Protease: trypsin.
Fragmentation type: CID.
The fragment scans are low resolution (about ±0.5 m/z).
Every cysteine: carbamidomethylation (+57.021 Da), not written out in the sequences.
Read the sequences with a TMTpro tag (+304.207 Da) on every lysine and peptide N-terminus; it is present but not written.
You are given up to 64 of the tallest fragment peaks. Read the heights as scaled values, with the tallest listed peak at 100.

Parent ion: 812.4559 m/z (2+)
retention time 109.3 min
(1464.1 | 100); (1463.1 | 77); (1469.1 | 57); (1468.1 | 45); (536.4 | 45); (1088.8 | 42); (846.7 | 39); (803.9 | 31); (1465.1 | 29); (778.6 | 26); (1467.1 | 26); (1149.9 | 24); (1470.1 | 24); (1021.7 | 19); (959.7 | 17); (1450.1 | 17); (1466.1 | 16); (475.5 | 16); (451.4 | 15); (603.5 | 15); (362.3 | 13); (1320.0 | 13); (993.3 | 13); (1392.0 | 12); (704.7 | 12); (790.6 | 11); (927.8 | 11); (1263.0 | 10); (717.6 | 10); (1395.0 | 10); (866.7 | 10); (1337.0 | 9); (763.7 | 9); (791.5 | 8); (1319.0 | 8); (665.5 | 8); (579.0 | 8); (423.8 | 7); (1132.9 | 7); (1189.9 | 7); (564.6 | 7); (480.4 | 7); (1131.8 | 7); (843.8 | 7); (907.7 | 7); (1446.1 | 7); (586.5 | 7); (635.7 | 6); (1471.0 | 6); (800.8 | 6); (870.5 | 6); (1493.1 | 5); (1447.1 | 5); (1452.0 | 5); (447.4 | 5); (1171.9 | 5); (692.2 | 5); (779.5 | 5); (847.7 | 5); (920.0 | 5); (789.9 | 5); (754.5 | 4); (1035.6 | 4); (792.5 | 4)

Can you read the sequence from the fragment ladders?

The precursor ion (m/z 812.4559, charge 2+) has a neutral mass of 1622.897 Da.

Here is the y series, read from the C-terminus and starting from water plus a proton (19.018):
y? 536.4: +517.4 = a gap, not read here
y? 665.5: +129.1 = E
y? 778.6: +113.1 = L/I
y? 907.7: +129.1 = E
y? 1021.7: +114.0 = N
y? 1149.9: +128.2 = Q
y? 1263.0: +113.1 = L/I
From the last y ion to the intact peptide (MH+): 360.9 = G with the terminal +304.21

b ladder from the N-terminus, baseline proton = 1.007:
b1 362.3: +361.3 = G with the terminal +304.21
b2 475.5: +113.2 = L/I
b3 603.5: +128.0 = Q
b4 717.6: +114.1 = N
b5 846.7: +129.1 = E
b6 959.7: +113.0 = L/I
b7 1088.8: +129.1 = E
b8 1189.9: +101.1 = T
b9 1337.0: +147.1 = F
b10 1450.1: +113.1 = L/I
What remains between the final b ion and the whole peptide (MH+, less water)? 155.8 = R

Peptide: GIQNEIETFLR | calculated mass: 1622.895 Da. Caveat: nothing in these steps tells L from I.

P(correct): 99%
What each peak is:
- y4, 536.4
- y5, 665.5
- y6, 778.6
- y7, 907.7
- y8, 1021.7
- y9, 1149.9
- y10, 1263.0
- b1, 362.3
- b2, 475.5
- b3, 603.5
- b4, 717.6
- b5, 846.7
- b6, 959.7
- b7, 1088.8
- b8, 1189.9
- b9, 1337.0
- b10, 1450.1
- y9-H2O, 1131.8
- y9-NH3, 1132.9
- b3-NH3, 586.5
- b8-H2O, 1171.9
- b9-H2O, 1319.0
- a2, 447.4
- p-H2O++, 803.9
- y6 M+1, 779.5
- b5 M+1, 847.7